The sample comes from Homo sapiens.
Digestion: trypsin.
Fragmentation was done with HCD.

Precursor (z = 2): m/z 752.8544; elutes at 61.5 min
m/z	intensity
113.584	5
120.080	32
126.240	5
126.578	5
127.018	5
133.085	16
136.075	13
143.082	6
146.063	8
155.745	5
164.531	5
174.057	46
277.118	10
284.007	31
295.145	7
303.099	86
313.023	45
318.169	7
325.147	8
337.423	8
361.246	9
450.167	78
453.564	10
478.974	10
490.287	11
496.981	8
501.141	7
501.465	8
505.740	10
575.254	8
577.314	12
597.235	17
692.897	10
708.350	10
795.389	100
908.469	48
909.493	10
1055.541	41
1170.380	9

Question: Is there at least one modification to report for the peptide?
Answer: Yes, specifically acetylation on the N-terminus.

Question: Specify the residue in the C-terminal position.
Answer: K = lysine.

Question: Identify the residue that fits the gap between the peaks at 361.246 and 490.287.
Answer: The gap is 129.041, which matches glutamate (E), residue mass 129.043.

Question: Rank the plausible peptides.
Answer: [+42.0106]-MEFFISMSETIK - 99%

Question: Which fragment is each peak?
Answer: 120.080 immonium F, 146.063 a1+, 174.057 b1+, 277.118 EF internal, 295.145 FF internal, 303.099 b2+, 361.246 y3+, 450.167 b3+, 490.287 y4+, 577.314 y5+, 597.235 b4+, 708.350 y6+, 795.389 y7+, 908.469 y8+, 1055.541 y9+

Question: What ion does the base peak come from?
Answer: Ion: y7+. m/z: 795.389. Corresponds to the last 7 residues (SMSETIK), charge 1+.

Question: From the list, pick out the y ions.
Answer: y3, y4, y5, y6, y7, y8 and y9.

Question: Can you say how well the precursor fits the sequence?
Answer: Compared with the calculated m/z (752.8567), the error amounts to -3.1 ppm.

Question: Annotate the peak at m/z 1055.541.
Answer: The ion at m/z 1055.541 is y9+, corresponding to the last 9 residues (FISMSETIK), charge 1+.